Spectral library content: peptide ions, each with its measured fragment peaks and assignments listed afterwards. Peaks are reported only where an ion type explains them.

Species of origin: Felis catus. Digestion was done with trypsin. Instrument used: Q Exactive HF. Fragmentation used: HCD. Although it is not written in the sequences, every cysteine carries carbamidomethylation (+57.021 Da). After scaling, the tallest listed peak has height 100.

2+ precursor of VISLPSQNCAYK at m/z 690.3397
    [101.071,6] imm(Q)
    [129.102,7] y1-18
    [130.086,9] y1-17
    [136.076,15] imm(Y)
    [147.113,16] y1
    [185.165,100] a2
    [213.160,66] b2
    [282.181,70] b3-18
    [300.193,40] b3
    [313.152,6] int. PSQ
    [363.202,7] y3-18
    [427.194,9] int. PSQN
    [484.221,17] y8(2+)
    [541.250,5] y4
    [655.283,7] y5
    [658.262,7] int. PSQNCA
    [783.343,5] y6
    [870.379,8] y7
    [967.434,93] y8
    [1167.542,15] y10
Match probability: 90%

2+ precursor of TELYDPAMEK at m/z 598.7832
    [84.045,20] imm(E-18)
    [84.082,18] imm(K-17)
    [86.097,100] imm(L/I)
    [102.056,11] imm(E)
    [104.053,8] imm(M)
    [129.103,27] y1-18
    [130.087,10] y1-17
    [136.076,22] imm(Y)
    [147.113,27] y1
    [203.103,92] a2
    [213.086,7] b2-18
    [231.098,88] b2
    [258.145,9] y2-18
    [276.157,9] y2
    [284.124,12] int. DPA
    [300.139,10] int. PAM
    [344.179,6] b3
    [407.197,17] y3
    [429.178,12] int. PAME
    [447.188,5] int. YDPA
    [478.232,6] y4
    [575.286,77] y5
    [690.310,12] y6
    [853.370,10] y7
    [966.454,7] y8
Match probability: 99%

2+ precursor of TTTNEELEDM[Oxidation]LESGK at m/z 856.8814
    [129.102,52] y1-18
    [130.087,63] y1-17
    [147.113,16] y1
    [175.107,47] a2
    [185.092,64] b2-18
    [198.087,11] int. TN-18
    [203.103,54] b2
    [204.134,46] y2
    [216.097,62] int. TN
    [226.082,9] int. NE-18
    [244.093,35] int. NE
    [286.140,47] b3-18
    [291.166,100] y3
    [327.132,10] int. TNE-18
    [345.141,13] int. TNE
    [402.198,12] y4-18
    [420.210,56] y4
    [533.294,35] y5
    [731.357,15] y7-64
    [795.355,15] y7
    [860.394,40] y8-64
    [906.396,9] y8-18
    [924.396,47] y8
    [973.489,29] y9-64
    [1037.480,43] y9
    [1102.526,17] y10-64
    [1148.516,11] y10-18
    [1166.521,17] y10
    [1295.555,13] y11
Match probability: 99%

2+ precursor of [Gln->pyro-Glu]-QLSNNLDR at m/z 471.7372
    [84.045,14] a1
    [86.097,100] imm(L/I)
    [87.056,5] imm(N)
    [88.040,2] imm(D)
    [101.071,6] imm(Q)
    [112.087,7] imm(R-17)
    [158.092,6] y1-17
    [173.128,5] int. LS-28
    [174.086,2] int. SN-28
    [175.119,58] y1
    [183.113,3] int. LS-18
    [184.071,6] int. SN-18
    [197.129,50] a2
    [200.139,2] int. NL-28
    [201.123,8] int. LS
    [202.083,14] int. SN
    [225.124,13] b2
    [228.135,2] int. NL
    [229.093,2] int. NN
    [272.137,1] y2-18
    [273.120,3] y2-17
    [290.147,25] y2
    [312.156,7] b3
    [351.163,2] y6-17(2+)
    [403.231,19] y3
    [500.247,5] y4-17
    [517.274,23] y4
    [523.216,3] b5-17
    [614.285,2] y5-17
    [631.318,9] y5
    [701.321,7] y6-17
    [718.347,7] y6
Match probability: 99%

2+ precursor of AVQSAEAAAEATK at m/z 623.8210
    [101.072,81] imm(Q)
    [102.056,15] imm(E)
    [129.103,24] y1-18
    [130.086,9] y1-17
    [143.118,100] a2
    [147.113,21] y1
    [171.113,37] b2
    [248.161,18] y2
    [269.124,7] int. QSA-18
    [270.108,9] int. SAE-18
    [272.125,20] int. AEA
    [287.134,3] int. QSA
    [288.118,5] int. SAE
    [299.172,15] b3
    [319.198,24] y3
    [343.163,14] int. AEAA
    [368.193,7] b4-18
    [386.203,5] b4
    [448.240,15] y4
    [519.278,25] y5
    [529.761,25] y11-18(2+)
    [590.314,22] y6
    [661.352,31] y7
    [772.382,6] y8-18
    [790.396,19] y8
    [861.433,19] y9
    [948.464,28] y10
    [1059.495,8] y11-17
    [1076.513,5] y11
Match probability: 99%

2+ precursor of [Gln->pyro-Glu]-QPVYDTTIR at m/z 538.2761
    [84.045,36] a1
    [86.097,80] imm(L/I)
    [101.072,25] imm(Q)
    [136.076,100] imm(Y)
    [158.092,7] y1-17
    [175.119,59] y1
    [181.097,32] a2
    [209.093,42] b2
    [271.178,6] y2-17
    [280.166,18] a3
    [288.202,5] y2
    [389.251,13] y3
    [490.299,55] y4
    [587.317,7] y5-18
    [605.325,62] y5
    [750.377,4] y6-18
    [768.391,43] y6
    [867.454,15] y7
Match probability: 99%